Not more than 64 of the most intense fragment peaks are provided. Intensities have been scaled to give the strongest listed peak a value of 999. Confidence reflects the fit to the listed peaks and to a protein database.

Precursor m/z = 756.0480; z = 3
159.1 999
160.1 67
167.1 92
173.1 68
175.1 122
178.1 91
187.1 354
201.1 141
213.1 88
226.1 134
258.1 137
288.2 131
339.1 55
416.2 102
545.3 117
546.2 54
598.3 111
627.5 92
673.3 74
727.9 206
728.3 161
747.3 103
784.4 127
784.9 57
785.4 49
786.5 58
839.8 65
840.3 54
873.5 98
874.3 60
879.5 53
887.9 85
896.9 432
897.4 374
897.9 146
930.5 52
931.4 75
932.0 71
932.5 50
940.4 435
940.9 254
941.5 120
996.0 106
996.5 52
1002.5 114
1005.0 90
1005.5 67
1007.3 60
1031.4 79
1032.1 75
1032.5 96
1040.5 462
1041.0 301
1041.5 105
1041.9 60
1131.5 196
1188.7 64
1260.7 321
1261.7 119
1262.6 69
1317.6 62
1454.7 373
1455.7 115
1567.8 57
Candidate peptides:
- SVAESPQLH(cam)EEESLKEQLR, 60%
- SVAESPQLHE(cam)EESLKEQLR, 10%
- another sequence or form, 30%
Neutral mass: 2265.122 Da
What each peak is (top candidate): 175.1 y1, 288.2 y2, 416.2 y3, 545.3 y4, 673.3 y5, 786.5 y6, 873.5 y7, 1002.5 y8, 1131.5 y9, 1260.7 y10, 1454.7 y11, 727.9 y11(2+), 1567.8 y12, 896.9 y14(2+), 940.4 y15(2+), 627.5 y15(3+), 1005.0 y16(2+), 1040.5 y17(2+), 187.1 b2, 258.1 b3, 887.9 y14-18(2+), 931.4 y15-18(2+), 996.0 y16-18(2+), 1031.4 y17-18(2+), 159.1 a2, 784.4 y12(2+) or a8, 546.2 y4 iso1, 1261.7 y10 iso1, 1455.7 y11 iso1

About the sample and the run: The sample was digested using trypsin. Fragmentation = HCD. The fragment scans are low resolution (about ±0.5 m/z).